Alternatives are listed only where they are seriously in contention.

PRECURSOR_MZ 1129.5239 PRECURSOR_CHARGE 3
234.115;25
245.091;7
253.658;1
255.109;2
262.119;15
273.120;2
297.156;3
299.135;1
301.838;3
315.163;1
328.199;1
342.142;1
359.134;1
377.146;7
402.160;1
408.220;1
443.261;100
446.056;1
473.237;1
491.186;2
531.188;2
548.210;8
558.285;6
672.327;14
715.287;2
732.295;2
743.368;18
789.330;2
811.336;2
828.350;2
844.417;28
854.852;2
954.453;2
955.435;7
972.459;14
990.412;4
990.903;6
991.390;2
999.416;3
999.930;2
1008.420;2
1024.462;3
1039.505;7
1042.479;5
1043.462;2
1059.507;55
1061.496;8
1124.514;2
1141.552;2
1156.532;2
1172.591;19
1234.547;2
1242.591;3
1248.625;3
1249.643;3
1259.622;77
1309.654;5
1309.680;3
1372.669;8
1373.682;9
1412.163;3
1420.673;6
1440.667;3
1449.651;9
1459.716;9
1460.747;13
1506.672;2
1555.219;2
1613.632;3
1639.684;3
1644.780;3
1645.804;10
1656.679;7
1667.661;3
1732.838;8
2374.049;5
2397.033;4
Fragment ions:
443.261,y4+
558.285,y5+
672.327,y6+
743.368,y7+
844.417,y8+
1059.507,y10+
1172.591,y11+
1259.622,y12+
262.119,b2+
377.146,b3+
491.186,b4+
548.210,b5+
732.295,b7+
828.350,b16++
328.199,y3-H2O+
1042.479,y10-NH3+
1242.591,y12-NH3+
245.091,b2-NH3+
359.134,b3-H2O+
531.188,b5-NH3+
999.416,b20-NH3++
255.109,SGQ-H2O internal
273.120,SGQ internal
297.156,PQA internal
299.135,GPSG internal
402.160,TAND internal
Best match: NFDNGPSGSTEGHQNLSGQSISLSQTANDPQAK
Match probability: 0.99
Error: +2.7 ppm
Matched intensity: 62%
Protein: Uncharacterized protein (SMACR_06207, A0A8S8ZUM5)
Position in protein: 178-210

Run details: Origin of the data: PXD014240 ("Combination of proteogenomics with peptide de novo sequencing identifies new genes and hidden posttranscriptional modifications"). The sample was prepared from Sordaria macrospora. Protein cleavage by trypsin.